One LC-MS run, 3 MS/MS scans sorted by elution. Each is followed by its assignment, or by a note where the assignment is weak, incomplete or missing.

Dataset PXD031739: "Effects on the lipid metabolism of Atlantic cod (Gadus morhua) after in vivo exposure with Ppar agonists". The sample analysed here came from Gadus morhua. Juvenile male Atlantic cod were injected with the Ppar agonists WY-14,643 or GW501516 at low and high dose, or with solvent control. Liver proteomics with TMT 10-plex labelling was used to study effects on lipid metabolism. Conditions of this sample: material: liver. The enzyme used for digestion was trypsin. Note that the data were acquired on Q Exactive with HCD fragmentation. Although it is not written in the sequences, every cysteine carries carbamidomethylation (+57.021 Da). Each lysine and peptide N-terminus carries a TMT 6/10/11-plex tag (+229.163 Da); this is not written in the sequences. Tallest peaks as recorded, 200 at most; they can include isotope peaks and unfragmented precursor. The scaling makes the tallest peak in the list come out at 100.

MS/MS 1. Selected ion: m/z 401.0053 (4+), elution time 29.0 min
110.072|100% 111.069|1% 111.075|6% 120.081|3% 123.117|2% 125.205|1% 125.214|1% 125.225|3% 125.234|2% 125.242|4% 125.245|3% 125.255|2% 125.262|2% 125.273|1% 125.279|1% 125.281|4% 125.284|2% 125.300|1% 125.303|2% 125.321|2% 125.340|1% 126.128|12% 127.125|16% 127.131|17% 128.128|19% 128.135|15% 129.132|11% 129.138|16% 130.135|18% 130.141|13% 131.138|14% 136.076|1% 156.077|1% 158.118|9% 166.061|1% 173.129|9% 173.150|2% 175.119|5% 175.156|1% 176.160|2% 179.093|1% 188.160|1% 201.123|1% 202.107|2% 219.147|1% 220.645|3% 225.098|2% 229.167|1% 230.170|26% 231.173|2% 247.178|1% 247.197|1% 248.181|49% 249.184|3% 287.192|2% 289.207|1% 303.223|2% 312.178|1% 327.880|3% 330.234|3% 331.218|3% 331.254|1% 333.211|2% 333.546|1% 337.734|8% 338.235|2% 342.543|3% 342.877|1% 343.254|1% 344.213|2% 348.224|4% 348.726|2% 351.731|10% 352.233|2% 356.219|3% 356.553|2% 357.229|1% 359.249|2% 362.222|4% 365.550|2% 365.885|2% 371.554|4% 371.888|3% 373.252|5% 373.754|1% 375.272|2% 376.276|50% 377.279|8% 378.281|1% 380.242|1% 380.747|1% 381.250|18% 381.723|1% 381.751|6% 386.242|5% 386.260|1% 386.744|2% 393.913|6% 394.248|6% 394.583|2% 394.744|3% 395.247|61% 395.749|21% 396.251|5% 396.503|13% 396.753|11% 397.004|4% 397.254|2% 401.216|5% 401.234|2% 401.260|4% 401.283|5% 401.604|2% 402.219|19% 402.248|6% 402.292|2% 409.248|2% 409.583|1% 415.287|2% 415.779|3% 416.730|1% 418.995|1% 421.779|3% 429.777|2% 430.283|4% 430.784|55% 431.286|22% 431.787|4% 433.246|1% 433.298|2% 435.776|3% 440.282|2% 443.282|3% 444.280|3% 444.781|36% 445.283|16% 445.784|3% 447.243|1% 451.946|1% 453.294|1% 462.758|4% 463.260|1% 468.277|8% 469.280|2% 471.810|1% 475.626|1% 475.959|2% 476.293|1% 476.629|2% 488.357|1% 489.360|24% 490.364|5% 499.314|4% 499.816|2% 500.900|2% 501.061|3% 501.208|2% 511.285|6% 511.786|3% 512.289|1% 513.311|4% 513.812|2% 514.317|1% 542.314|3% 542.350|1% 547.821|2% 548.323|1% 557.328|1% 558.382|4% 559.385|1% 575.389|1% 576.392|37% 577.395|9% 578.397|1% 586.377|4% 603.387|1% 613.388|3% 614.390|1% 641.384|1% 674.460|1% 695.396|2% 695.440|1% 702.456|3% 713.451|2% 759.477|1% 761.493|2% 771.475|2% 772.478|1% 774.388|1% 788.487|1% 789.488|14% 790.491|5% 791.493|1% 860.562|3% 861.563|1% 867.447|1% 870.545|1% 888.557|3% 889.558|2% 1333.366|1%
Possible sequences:
#1 KDSVSLHK - 75%
Matched peaks: 110.072 [immonium H], 395.247 [b(3)++], 376.276 [y(1)], 444.781 [b(4)++], 230.170 [intact tag], 395.749 [b(3)++ isotope], 128.128 [tag reporter], 130.135 [tag reporter], 127.131 [tag reporter], 129.138 [tag reporter], 127.125 [tag reporter], 445.283 [b(4)++ isotope], 128.135 [tag reporter], 131.138 [tag reporter], 789.488 [b(3)], 130.141 [tag reporter], 396.503 [prec-H2O++++], 126.128 [tag reporter], 129.132 [tag reporter], 396.753 [prec-H2O++++ isotope], 351.731 [b(2)++], 173.129 [int. SL-CO], 377.279 [y(1) isotope], 111.075 [immonium H isotope], 790.491 [b(3) isotope], 386.242 [b(3)-H2O++], 396.251 [b(3)++ 2nd isotope], 348.224 [y(4)-H2O++], 397.004 [prec-H2O++++ 2nd isotope], 888.557 [b(4)], 860.562 [a(4)], 435.776 [b(4)-H2O++], 702.456 [b(2)], 445.784 [b(4)++ 2nd isotope], 761.493 [a(3)], 352.233 [b(2)++ isotope], 386.744 [b(3)-H2O++ isotope], 348.726 [y(4)-H2O++ isotope], 397.254 [prec-H2O++++ 3rd isotope], 771.475 [b(3)-H2O], 713.451 [y(4)], 231.173 [intact tag isotope], 409.248 [b(7)+++], 889.558 [b(4) isotope], 359.249 [y(1)-NH3], 791.493 [b(3) 2nd isotope], 695.440 [y(4)-H2O], 674.460 [a(2)], 378.281 [y(1) 2nd isotope], 357.229 [y(4)++], 870.545 [b(4)-H2O], 409.583 [b(7)+++ isotope], 772.478 [b(3)-H2O isotope], 861.563 [a(4) isotope], 201.123 [int. SL]

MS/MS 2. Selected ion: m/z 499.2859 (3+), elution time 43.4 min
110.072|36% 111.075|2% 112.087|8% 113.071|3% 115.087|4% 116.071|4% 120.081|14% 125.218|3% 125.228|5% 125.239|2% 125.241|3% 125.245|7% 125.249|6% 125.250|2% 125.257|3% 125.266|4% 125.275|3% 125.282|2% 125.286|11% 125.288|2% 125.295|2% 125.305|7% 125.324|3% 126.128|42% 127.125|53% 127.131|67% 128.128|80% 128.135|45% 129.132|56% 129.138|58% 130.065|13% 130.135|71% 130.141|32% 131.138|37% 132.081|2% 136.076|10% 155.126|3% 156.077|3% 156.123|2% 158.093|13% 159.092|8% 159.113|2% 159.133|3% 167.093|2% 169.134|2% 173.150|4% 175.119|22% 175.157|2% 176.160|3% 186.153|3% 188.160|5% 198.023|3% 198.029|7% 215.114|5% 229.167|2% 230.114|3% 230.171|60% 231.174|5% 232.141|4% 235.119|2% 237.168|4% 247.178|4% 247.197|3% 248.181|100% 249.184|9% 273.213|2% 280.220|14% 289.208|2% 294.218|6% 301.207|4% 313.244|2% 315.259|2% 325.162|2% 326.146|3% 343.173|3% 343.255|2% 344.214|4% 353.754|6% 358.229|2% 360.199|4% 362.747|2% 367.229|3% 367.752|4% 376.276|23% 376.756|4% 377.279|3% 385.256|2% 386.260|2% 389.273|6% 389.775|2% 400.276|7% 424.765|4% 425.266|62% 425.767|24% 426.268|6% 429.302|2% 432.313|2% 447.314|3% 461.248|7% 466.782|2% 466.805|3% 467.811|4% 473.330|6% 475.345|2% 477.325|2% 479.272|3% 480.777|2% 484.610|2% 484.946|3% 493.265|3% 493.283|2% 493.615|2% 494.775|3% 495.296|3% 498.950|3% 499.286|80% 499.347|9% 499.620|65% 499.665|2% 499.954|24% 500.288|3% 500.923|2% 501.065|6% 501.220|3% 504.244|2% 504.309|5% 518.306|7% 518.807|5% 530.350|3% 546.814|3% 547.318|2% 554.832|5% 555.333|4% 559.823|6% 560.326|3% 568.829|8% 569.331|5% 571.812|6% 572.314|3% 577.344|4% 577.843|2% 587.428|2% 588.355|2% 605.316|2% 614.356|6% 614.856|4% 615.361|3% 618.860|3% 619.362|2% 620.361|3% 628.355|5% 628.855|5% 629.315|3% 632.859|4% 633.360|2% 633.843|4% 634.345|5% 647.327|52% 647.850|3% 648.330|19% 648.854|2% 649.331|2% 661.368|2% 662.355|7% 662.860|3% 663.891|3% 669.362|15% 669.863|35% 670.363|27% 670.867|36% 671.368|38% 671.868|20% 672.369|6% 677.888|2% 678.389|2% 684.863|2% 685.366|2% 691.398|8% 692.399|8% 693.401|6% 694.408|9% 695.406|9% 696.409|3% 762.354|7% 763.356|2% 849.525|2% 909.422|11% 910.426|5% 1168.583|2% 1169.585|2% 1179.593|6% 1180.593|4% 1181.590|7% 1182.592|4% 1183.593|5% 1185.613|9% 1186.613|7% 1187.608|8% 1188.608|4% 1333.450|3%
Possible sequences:
#1 KFDWTQGR - 99%
Modifications: only the fixed ones
Molecular formula: C63[13C]8H108N16[15N]2O17
Monoisotopic mass: 1494.8349 Da
Matched peaks: 128.128 [tag reporter], 499.286 [prec+++], 130.135 [tag reporter], 127.131 [tag reporter], 499.620 [prec+++ isotope], 425.266 [b(3)++], 230.171 [intact tag], 129.138 [tag reporter], 129.132 [tag reporter], 127.125 [tag reporter], 647.327 [y(5)], 128.135 [tag reporter], 126.128 [tag reporter], 131.138 [tag reporter], 130.141 [tag reporter], 425.767 [b(3)++ isotope], 499.954 [prec+++ 2nd isotope], 175.119 [y(1)], 648.330 [y(5) isotope], 120.081 [immonium F], 158.093 [y(1)-NH3], 909.422 [y(7)], 159.092 [immonium W], 568.829 [b(5)++], 112.087 [immonium R-NH3], 518.306 [b(4)++], 461.248 [y(4)], 762.354 [y(6)], 559.823 [b(5)-H2O++], 426.268 [b(3)++ 2nd isotope], 294.218 [b(1)++], 518.807 [b(4)++ isotope], 215.114 [y(2)-NH3], 910.426 [y(7) isotope], 569.331 [b(5)++ isotope], 231.174 [intact tag isotope], 360.199 [y(3)], 367.752 [b(2)++], 232.141 [y(2)], 632.859 [b(6)++], 629.315 [y(5)-H2O], 500.288 [prec+++ 3rd isotope], 560.326 [b(5)-H2O++ isotope], 343.173 [y(3)-NH3], 493.283 [prec-H2O+++], 763.356 [y(6) isotope], 633.360 [b(6)++ isotope], 849.525 [b(3)], 493.615 [prec-H2O+++ isotope], 587.428 [b(1)], 661.368 [b(7)++], 649.331 [y(5) 2nd isotope]

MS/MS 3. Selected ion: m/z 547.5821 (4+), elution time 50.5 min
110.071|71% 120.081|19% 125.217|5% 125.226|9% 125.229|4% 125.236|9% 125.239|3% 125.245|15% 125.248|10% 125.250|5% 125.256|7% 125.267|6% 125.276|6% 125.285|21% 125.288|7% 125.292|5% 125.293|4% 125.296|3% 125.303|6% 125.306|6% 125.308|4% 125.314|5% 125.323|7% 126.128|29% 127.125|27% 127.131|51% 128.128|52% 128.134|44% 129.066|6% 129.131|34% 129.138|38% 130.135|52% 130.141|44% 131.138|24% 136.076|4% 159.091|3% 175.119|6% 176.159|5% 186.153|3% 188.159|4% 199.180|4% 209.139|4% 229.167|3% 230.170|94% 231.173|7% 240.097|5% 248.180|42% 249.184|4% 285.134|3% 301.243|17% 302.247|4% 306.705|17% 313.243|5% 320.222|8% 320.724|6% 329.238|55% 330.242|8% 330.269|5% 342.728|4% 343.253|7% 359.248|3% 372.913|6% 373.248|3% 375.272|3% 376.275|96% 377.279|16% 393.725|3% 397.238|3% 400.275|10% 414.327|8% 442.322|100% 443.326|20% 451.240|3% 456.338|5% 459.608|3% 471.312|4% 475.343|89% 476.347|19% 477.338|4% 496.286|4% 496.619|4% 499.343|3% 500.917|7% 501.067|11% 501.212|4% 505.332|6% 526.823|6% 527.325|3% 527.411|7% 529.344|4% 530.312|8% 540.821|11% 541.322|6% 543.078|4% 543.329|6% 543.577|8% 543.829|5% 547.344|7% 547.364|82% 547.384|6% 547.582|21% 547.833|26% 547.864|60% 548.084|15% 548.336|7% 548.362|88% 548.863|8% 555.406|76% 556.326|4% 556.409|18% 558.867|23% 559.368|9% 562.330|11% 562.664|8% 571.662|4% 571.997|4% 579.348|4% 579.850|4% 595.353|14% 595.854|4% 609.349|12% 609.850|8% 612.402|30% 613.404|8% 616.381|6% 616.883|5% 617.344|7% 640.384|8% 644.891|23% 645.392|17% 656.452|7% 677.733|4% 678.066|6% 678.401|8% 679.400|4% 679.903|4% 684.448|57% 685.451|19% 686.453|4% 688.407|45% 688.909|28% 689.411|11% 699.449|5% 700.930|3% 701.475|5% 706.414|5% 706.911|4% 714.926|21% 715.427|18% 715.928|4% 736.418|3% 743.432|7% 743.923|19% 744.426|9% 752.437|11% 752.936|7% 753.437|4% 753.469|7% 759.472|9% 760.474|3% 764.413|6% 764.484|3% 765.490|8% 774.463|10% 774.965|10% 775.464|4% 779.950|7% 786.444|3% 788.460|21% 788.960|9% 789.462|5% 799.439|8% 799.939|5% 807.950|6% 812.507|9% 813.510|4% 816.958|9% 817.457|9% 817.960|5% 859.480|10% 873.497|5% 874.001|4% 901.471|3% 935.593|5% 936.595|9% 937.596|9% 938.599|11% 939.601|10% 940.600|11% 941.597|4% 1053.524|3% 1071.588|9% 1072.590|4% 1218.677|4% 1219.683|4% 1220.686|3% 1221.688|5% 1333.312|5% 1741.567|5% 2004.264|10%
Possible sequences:
#1 VIIEQSGDKFHVK - 99%
Modifications: only the fixed ones
Molecular formula: C92[13C]12H170N21[15N]3O26
Monoisotopic mass: 2186.3032 Da
Matched peaks: 442.322 [b(2)], 376.275 [y(1)], 230.170 [intact tag], 475.343 [y(2)], 555.406 [b(3)], 110.071 [immonium H], 684.448 [b(4)], 329.238 [b(1)], 128.128 [tag reporter], 130.135 [tag reporter], 127.131 [tag reporter], 688.407 [y(8)++], 128.134 [tag reporter], 130.141 [tag reporter], 129.138 [tag reporter], 129.131 [tag reporter], 612.402 [y(3)], 126.128 [tag reporter], 688.909 [y(8)++ isotope], 127.125 [tag reporter], 547.833 [prec++++ isotope], 131.138 [tag reporter], 558.867 [y(5)++], 644.891 [y(7)++], 547.582 [prec++++], 788.460 [b(10)++], 714.926 [b(9)++], 443.326 [b(2) isotope], 685.451 [b(4) isotope], 120.081 [immonium F], 743.923 [y(9)-NH3++], 476.347 [y(2) isotope], 556.409 [b(3) isotope], 715.427 [b(9)++ isotope], 645.392 [y(7)++ isotope], 301.243 [a(1)], 306.705 [y(3)++], 377.279 [y(1) isotope], 548.084 [prec++++ 2nd isotope], 752.437 [y(9)++], 689.411 [y(8)++ 2nd isotope], 812.507 [b(5)], 559.368 [y(5)++ isotope], 788.960 [b(10)++ isotope], 816.958 [y(10)++], 817.457 [y(10)++ isotope], 1071.588 [b(8)], 759.472 [y(4)], 744.426 [y(9)-NH3++ isotope], 613.404 [y(3) isotope], 330.242 [b(1) isotope], 543.577 [prec-NH3++++ isotope], 414.327 [a(2)], 530.312 [int. GDK], 617.344 [int. SGDK], 527.411 [a(3)], 779.950 [b(10)-NH3++], 231.173 [intact tag isotope], 656.452 [a(4)], 743.432 [y(9)-H2O++], 752.936 [y(9)++ isotope], 548.336 [prec++++ 3rd isotope], 616.381 [y(6)++], 372.913 [y(5)+++], 505.332 [int. KF], 543.329 [prec-NH3++++], 807.950 [y(10)-H2O++], 817.960 [y(10)++ 2nd isotope], 616.883 [y(6)++ isotope], 543.829 [prec-NH3++++ 2nd isotope], 789.462 [b(10)++ 2nd isotope], 873.497 [y(11)++], 706.414 [b(9)-NH3++], 571.997 [b(11)+++ isotope], 686.453 [b(4) 2nd isotope], 1072.590 [b(8) isotope], 571.662 [b(11)+++], 706.911 [b(9)-NH3++ isotope], 813.510 [b(5) isotope], 543.078 [prec-H2O++++], 302.247 [a(1) isotope], 753.437 [y(9)++ 2nd isotope], 874.001 [y(11)++ isotope], 715.928 [b(9)++ 2nd isotope], 477.338 [int. KF-CO], 373.248 [y(5)+++ isotope], 760.474 [y(4) isotope], 285.134 [int. FH], 359.248 [y(1)-NH3]